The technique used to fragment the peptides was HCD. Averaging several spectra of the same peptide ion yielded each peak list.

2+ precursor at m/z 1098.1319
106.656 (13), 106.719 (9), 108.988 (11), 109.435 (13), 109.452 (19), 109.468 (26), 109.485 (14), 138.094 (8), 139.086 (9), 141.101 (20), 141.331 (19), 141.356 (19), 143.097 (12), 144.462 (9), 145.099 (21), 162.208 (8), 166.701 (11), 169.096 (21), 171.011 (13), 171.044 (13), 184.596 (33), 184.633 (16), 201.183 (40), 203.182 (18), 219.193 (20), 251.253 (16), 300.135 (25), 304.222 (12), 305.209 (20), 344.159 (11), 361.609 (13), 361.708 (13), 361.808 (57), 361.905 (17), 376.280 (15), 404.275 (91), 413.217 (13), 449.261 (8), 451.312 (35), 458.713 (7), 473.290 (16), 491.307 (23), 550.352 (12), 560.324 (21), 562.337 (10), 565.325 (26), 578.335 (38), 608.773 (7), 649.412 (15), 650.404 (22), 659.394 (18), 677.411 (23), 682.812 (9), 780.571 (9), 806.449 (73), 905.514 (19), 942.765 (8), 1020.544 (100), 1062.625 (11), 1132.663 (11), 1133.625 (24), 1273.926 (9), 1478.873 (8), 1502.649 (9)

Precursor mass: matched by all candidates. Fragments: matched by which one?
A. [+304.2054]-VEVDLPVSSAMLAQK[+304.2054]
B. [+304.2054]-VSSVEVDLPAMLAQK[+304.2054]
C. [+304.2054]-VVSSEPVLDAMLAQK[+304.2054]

Answer: B ([+304.2054]-VSSVEVDLPAMLAQK[+304.2054]).

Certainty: 99%
What each peak is: y1 = 451.31, y3 = 650.40, y7 = 1062.63, b1 = 404.28, b2 = 491.31, b3 = 578.34, b4 = 677.41, b5 = 806.45, b6 = 905.51, b7 = 1020.54, b8 = 1133.63, y2-17 = 562.34, b2-18 = 473.29, b3-18 = 560.32, b4-18 = 659.39, a1 = 376.28, a3 = 550.35, a4 = 649.41, internal-PA-28 = 141.10, internal-PA = 169.10, internal-PAM = 300.14, internal-LPAM = 413.22, intact tag = 305.21